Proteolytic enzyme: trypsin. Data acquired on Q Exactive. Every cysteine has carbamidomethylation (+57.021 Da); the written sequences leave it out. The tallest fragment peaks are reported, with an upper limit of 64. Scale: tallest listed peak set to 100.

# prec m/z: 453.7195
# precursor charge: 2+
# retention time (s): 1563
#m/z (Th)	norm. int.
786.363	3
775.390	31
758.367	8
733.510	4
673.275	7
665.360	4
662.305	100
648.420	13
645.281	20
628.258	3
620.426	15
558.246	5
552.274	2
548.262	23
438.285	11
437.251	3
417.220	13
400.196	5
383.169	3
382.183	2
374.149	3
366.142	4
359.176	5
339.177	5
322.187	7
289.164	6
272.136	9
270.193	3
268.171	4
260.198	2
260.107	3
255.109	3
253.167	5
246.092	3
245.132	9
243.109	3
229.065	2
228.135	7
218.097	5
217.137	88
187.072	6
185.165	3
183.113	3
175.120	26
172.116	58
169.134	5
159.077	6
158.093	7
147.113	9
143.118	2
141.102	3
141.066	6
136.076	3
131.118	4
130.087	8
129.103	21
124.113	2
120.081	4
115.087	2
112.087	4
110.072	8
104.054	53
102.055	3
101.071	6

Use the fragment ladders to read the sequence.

The precursor m/z of 453.7195 at charge 2+ translates to a neutral mass of 905.424 Da.

y series, C-terminal residue first, counted from water plus a proton (19.018):
y1 175.120: +156.102 = R
y2 289.164: +114.044 = N
y3 417.220: +128.056 = Q
y4 548.262: +131.042 = M
y5 662.305: +114.043 = N
y6 775.390: +113.085 = L/I
From the last y ion to the whole peptide (MH+): 131.04 = M

The b ions, taken from the N-terminus, build up from a proton (1.007):
b2 245.132: +244.125 = a gap, perhaps F + P, or L/I + M
b3 359.176: +114.044 = N

Result: MLNMQNR, 905.421 Da (calculated). Caveat: nothing in these steps tells L from I.

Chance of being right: 0.99
Assignments: 101.071 (Imm-Q), 104.054 (Imm-M), 112.087 (Imm-R-NH3), 158.093 (y(1)-NH3), 175.120 (y(1)), 217.137 (a(2)), 218.097 (int(NM-CO)), 228.135 (int(LN)), 243.109 (int(QN)), 245.132 (b(2)), 246.092 (int(NM)), 260.107 (int(MQ)), 272.136 (y(2)-NH3), 289.164 (y(2)), 359.176 (b(3)), 374.149 (int(NMQ)), 400.196 (y(3)-NH3), 417.220 (y(3)), 548.262 (y(4)), 645.281 (y(5)-NH3), 662.305 (y(5)), 758.367 (y(6)-NH3), 775.390 (y(6))